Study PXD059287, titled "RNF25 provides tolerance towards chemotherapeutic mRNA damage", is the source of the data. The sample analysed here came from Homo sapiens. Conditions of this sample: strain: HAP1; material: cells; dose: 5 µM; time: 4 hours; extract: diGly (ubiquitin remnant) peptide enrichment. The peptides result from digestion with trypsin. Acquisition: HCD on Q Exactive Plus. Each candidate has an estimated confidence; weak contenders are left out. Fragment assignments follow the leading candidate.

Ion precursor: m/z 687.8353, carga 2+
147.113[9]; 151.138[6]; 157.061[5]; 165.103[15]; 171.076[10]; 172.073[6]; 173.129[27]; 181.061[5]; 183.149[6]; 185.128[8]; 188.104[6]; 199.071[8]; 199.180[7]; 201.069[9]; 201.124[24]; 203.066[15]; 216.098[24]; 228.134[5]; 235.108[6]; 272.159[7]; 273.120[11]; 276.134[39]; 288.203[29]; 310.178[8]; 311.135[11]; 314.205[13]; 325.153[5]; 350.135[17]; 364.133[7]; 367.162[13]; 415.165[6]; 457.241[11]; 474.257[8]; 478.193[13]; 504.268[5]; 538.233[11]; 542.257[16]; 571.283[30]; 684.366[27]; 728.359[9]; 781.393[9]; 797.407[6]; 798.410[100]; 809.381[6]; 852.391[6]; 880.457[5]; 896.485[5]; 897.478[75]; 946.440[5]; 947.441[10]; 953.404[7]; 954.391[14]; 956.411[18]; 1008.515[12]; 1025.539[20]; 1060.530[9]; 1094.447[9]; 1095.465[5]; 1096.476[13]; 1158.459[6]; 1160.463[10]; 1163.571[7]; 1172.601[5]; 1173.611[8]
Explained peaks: [(185.13, "y1"), (203.07, "b2"), (228.13, "internal QV"), (272.16, "y2"), (273.12, "internal NAS"), (276.13, "internal FQ"), (350.14, "b3"), (457.24, "y4"), (478.19, "b4"), (504.27, "y9-H2O(2+)"), (571.28, "y5"), (684.37, "y6"), (798.41, "y7"), (880.46, "y8-NH3"), (897.48, "y8"), (1008.52, "y9-NH3"), (1025.54, "y9"), (1172.60, "y10")]
Match: SDFQVNLNNASR[+10.0083]
ID confidence: 0.99
Chemical formula: C50[13C]6H89N15[15N]4O21; Calculated mass: 1373.6563 Da; Mass error: -0.2 ppm; Cleavages seen: 9 of 11; Measured neutral mass: 1373.656 Da; Stretches of unproven order: S1-D2, N9-A10